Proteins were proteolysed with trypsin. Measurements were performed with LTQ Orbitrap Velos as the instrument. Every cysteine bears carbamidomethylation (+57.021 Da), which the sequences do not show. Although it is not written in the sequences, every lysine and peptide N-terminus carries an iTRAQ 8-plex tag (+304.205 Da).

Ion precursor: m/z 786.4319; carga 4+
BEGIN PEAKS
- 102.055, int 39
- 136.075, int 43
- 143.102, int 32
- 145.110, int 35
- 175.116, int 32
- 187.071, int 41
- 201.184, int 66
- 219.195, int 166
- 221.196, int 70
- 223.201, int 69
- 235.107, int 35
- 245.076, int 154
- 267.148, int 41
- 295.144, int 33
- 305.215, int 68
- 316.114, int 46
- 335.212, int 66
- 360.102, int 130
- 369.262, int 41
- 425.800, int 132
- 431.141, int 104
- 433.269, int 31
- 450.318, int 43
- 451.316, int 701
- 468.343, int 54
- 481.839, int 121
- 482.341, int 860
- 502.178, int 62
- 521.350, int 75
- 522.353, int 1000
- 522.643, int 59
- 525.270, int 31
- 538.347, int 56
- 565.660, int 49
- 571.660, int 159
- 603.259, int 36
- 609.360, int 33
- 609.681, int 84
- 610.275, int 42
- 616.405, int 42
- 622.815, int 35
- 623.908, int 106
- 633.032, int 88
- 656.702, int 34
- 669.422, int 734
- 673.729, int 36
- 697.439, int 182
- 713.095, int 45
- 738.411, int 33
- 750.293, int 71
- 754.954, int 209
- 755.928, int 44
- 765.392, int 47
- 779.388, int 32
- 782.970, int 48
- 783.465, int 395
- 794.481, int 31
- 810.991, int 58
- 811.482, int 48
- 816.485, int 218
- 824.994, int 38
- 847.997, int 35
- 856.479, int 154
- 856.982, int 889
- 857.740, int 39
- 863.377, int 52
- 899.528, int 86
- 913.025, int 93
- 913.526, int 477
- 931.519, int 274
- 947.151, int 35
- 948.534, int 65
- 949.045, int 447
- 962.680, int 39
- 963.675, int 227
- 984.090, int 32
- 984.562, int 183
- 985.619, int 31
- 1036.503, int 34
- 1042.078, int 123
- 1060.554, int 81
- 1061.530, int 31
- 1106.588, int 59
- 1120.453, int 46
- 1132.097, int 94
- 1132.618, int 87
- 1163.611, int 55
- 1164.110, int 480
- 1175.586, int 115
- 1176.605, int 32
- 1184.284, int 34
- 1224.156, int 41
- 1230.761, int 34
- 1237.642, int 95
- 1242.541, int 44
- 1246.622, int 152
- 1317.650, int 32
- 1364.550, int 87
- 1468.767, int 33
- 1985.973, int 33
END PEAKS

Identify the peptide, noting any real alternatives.
KLLPWFDGM[+15.9949]LAADEDFFAK [99%]

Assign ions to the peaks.
102.06 imm(E), 187.07 internal AD, 245.08 internal DE, 267.15 internal FF-CO, 295.14 internal FF, 316.11 internal ADE, 335.21 y3^2, 360.10 internal DED, 369.26 b1^2, 425.80 b2^2, 431.14 internal ADED, 451.32 y1, 482.34 b3^2, 522.35 y2, 623.91 b5^2, 669.42 y3, 697.44 b6^2, 750.29 internal PWFDGM[+15.9949], 754.95 b7^2, 783.47 b8^2, 816.49 y4, 856.98 b9^2, 913.53 b10^2, 931.52 y5, 949.05 b11^2, 963.68 b3, 984.56 b12^2, 1042.08 b13^2, 1060.55 y6, 1106.59 b14^2, 1164.11 b15^2, 1175.59 y7, 1237.64 b16^2, 1246.62 y8, 1317.65 y9

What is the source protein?
fructose-bisphosphate aldolase (Fba3, B7G4R3), residues 112 to 130.

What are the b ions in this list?
b1, b2, b3, b5, b6, b7, b8, b9, b10, b11, b12, b13, b14, b15 and b16.

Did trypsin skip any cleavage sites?
1 left uncut: after K1.